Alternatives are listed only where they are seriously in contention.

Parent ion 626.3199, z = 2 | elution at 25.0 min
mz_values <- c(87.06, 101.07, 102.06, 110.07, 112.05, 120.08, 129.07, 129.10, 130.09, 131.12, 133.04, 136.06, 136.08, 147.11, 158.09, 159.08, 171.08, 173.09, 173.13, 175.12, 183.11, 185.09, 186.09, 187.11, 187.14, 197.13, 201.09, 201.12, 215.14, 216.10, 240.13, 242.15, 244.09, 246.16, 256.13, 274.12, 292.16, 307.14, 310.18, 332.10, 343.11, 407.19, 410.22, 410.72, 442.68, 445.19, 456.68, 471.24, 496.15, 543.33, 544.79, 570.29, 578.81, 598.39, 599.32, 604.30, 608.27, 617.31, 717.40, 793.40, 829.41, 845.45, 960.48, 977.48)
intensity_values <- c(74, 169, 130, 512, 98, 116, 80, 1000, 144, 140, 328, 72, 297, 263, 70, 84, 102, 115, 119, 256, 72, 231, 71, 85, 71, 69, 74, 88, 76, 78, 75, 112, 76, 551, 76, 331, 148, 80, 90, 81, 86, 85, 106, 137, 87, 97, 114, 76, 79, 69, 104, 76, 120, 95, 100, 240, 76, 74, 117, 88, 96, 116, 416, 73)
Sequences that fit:
1. YKDQLTAADAR (99%)
Mods: none
Calculated monoisotopic mass: 1250.6255 Da
Mass error: -0.2 ppm
Bond coverage: 7 of 10
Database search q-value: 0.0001
Source protein: Uncharacterized protein (GL50803_0017403, A8B8L6)
Position in protein: 1099-1109
Precursor neutral mass: 1250.625 Da
Identified fragments: y2 (246.16), y9 (960.48), Y immonium (136.08), y1 (175.12), y6 (604.30), Q immonium (101.07), b2 (292.16), y7 (717.40), y8 (845.45), y10(2+) (544.79), b3 (407.19), precursor-H2O(2+) (617.31), y1-NH3 (158.09)

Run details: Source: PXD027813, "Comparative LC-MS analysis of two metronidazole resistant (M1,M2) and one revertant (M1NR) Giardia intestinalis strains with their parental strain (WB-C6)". The sample was obtained from Giardia lamblia ATCC 50803. Peptides were produced with trypsin as the protease. Spectra were acquired by HCD fragmentation; the instrument was Q Exactive Plus.